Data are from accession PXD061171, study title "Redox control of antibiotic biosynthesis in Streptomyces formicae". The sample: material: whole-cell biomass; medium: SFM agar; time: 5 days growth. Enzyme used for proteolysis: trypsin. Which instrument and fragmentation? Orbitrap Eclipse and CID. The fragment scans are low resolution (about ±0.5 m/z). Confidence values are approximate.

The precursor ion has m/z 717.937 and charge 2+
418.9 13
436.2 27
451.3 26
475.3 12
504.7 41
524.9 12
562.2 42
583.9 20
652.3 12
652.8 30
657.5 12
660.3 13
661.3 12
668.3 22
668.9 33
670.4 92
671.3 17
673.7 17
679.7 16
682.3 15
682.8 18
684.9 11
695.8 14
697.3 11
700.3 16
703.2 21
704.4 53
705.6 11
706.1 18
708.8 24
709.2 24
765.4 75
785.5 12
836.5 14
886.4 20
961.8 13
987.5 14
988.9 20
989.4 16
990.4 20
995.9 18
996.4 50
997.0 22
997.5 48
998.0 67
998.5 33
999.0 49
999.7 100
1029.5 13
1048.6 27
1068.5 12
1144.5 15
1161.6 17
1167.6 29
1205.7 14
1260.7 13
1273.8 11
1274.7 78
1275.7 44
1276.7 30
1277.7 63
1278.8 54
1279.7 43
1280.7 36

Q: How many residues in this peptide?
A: Length: 10 residues.

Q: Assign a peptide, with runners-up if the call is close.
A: (+304.21)-MLTDALVLVR
ID confidence: near certain

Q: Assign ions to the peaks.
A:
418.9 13 ?
436.2 27 b1
451.3 26 ?
475.3 12 ?
504.7 41 ?
524.9 12 ?
562.2 42 ?
583.9 20 ?
652.3 12 ?
652.8 30 ?
657.5 12 ?
660.3 13 ?
661.3 12 ?
668.3 22 ?
668.9 33 ?
670.4 92 y6
671.3 17 y6 isotope
673.7 17 ?
679.7 16 ?
682.3 15 ?
682.8 18 ?
684.9 11 ?
695.8 14 ?
697.3 11 ?
700.3 16 ?
703.2 21 ?
704.4 53 ?
705.6 11 ?
706.1 18 ?
708.8 24 precursor-18^2+
709.2 24 ?
765.4 75 b4
785.5 12 y7
836.5 14 b5
886.4 20 y8
961.8 13 ?
987.5 14 ?
988.9 20 ?
989.4 16 ?
990.4 20 ?
995.9 18 ?
996.4 50 ?
997.0 22 ?
997.5 48 ?
998.0 67 ?
998.5 33 ?
999.0 49 ?
999.7 100 y9
1029.5 13 ?
1048.6 27 b7
1068.5 12 ?
1144.5 15 ?
1161.6 17 b8
1167.6 29 ?
1205.7 14 ?
1260.7 13 b9
1273.8 11 ?
1274.7 78 ?
1275.7 44 ?
1276.7 30 ?
1277.7 63 ?
1278.8 54 ?
1279.7 43 ?
1280.7 36 ?

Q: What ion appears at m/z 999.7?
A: Ion: y9. m/z: 999.7. Corresponds to the last 9 residues (LTDALVLVR), charge 1+.

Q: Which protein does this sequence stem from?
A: Bacterial transcriptional activator domain-containing protein (KY5_4695, A0A291QE28), residues 889 to 898.

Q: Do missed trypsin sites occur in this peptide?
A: Missed sites: 0.

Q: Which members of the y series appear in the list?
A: y6, y7, y8 and y9.